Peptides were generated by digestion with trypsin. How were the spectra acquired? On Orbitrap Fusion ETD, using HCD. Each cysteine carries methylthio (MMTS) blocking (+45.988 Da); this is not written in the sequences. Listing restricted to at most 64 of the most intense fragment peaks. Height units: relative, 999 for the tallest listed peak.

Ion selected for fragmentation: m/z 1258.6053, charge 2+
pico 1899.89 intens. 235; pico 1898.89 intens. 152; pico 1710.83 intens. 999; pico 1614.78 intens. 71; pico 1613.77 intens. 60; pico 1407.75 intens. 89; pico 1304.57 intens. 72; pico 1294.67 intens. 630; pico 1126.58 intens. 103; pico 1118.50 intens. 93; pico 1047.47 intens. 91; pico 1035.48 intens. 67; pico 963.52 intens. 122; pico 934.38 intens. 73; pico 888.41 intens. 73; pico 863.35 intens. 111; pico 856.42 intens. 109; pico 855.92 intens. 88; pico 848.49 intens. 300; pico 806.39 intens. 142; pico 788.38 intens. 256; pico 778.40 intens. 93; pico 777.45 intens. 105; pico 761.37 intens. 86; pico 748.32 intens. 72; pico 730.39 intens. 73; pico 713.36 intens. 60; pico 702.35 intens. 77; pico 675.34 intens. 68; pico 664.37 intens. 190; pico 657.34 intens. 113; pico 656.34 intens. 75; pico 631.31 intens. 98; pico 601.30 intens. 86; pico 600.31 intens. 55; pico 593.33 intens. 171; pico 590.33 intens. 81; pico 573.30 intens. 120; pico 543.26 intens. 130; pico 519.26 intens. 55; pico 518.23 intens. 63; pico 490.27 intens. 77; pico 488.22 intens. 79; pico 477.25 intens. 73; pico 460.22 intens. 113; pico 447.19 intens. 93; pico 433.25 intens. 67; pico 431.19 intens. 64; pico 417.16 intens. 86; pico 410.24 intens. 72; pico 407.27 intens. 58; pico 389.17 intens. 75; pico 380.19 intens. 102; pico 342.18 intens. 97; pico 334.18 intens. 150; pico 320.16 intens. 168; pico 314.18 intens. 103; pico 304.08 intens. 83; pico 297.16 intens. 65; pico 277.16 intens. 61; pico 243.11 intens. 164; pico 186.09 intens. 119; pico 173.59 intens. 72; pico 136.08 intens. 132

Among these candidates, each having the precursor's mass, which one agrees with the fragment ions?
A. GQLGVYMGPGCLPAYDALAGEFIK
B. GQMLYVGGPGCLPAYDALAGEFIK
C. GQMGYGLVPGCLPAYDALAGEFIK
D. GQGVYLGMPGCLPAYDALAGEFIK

D, that is, GQGVYLGMPGCLPAYDALAGEFIK. Matched b and y ions stand at 15 for A, 14 for B, 14 for C and 17 for D.

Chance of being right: 99%
Fragment matches: Y immonium 136.08, b2 186.09, b3 243.11, internal-YL 277.16, internal-PGC 304.08, a4 314.18, internal-GVY 320.16, internal-YLG 334.18, b4 342.18, y3 407.27, internal-PGCL 417.16, internal-GVYL 433.25, internal-PAYD 447.19, b5-17 488.22, y5 593.33, b6-18 600.31, b6-17 601.30, internal-PAYDAL 631.31, b7-18 657.34, y6 664.37, y7 777.45, b8-18 788.38, b8 806.39, y8 848.49, y16^2 855.92, y16^2 iso1 856.42, y9 963.52, y10 1126.58, y12 1294.67, y13 1407.75, y15 1613.77, y15 iso1 1614.78, y16 1710.83, y18 1898.89, y18 iso1 1899.89